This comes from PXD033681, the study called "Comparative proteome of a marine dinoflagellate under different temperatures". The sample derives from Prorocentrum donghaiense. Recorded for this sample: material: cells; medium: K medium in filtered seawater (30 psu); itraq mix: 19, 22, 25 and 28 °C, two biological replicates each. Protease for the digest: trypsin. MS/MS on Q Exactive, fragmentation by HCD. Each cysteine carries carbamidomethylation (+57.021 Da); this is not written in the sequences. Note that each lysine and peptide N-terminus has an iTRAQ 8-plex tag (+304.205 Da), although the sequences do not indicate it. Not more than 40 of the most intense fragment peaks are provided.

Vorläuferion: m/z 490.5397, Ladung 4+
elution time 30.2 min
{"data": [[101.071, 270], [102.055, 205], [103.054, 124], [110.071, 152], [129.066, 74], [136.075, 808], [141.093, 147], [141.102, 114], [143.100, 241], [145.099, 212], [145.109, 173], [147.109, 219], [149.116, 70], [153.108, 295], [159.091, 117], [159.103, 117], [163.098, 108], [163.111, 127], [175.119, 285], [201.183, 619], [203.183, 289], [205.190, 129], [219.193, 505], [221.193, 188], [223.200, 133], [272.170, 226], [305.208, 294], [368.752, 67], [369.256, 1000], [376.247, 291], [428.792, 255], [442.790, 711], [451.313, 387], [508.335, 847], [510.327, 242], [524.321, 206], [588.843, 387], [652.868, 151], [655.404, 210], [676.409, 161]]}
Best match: KFYEQFGK
Reliability: 99%
Could also be: nothing close
Modifications: only the fixed ones; Explained intensity: 49%; Cleavages seen: 7 of 7; Order not shown by the fragments: none
Matched peaks: 101.071 [immonium Q], 102.055 [immonium E], 136.075 [immonium Y], 305.208 [tag ion], 369.256 [b1^2+], 442.790 [b2^2+], 451.313 [y1], 508.335 [y2], 524.321 [b3^2+], 588.843 [b4^2+], 652.868 [b5^2+], 655.404 [y3]